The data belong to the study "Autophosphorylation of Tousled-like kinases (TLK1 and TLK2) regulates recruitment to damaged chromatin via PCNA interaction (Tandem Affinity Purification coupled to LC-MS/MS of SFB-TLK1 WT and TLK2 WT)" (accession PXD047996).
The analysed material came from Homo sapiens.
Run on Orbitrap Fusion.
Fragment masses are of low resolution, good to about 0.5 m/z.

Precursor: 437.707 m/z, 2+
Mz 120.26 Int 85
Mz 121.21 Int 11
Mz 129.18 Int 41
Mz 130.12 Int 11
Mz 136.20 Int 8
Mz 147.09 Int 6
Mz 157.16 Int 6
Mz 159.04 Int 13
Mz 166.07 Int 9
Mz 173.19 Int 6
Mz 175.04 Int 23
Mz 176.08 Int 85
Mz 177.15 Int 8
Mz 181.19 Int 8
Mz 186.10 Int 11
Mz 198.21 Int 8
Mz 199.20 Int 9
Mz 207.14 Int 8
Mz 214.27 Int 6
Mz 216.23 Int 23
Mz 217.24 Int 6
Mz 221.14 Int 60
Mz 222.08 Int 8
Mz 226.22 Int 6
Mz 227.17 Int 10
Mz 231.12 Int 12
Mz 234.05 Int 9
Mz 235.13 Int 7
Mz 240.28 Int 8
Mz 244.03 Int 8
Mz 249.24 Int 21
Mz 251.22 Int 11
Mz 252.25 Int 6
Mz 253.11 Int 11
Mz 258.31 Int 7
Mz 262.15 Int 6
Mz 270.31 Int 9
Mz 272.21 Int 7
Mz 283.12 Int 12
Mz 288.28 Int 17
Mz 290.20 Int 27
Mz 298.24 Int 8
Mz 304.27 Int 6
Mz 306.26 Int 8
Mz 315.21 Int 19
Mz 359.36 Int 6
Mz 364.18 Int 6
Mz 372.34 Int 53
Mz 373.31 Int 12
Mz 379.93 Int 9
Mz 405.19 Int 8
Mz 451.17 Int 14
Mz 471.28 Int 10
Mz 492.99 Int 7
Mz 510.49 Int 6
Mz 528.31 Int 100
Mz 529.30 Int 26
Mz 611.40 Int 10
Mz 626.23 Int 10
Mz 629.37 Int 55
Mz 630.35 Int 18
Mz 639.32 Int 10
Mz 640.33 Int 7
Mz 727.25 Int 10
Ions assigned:
147.09	y1
626.23	y6
727.25	y7
364.18	y7++
249.24	b2
306.26	b3
405.19	b4
129.18	y1-H2O
216.23	y2-H3PO4
315.21	y3-H3PO4
372.34	y4-H3PO4
471.28	y5-H3PO4
528.31	y6-H3PO4
629.37	y7-H3PO4
231.12	b2-H2O
288.28	b3-H2O
221.14	a2
373.31	y4-H3PO4 isotope
529.30	y6-H3PO4 isotope
Possible peptides:
1. FTGVGVS[Phospho]K	0.75
2. FT[Phospho]GVGVSK	0.20
From protein: Serine/threonine-protein kinase tousled-like 2 (TLK2, Q86UE8)
Position in protein: 20-27
Protein's organism: Homo sapiens
Measured neutral mass: 873.399 Da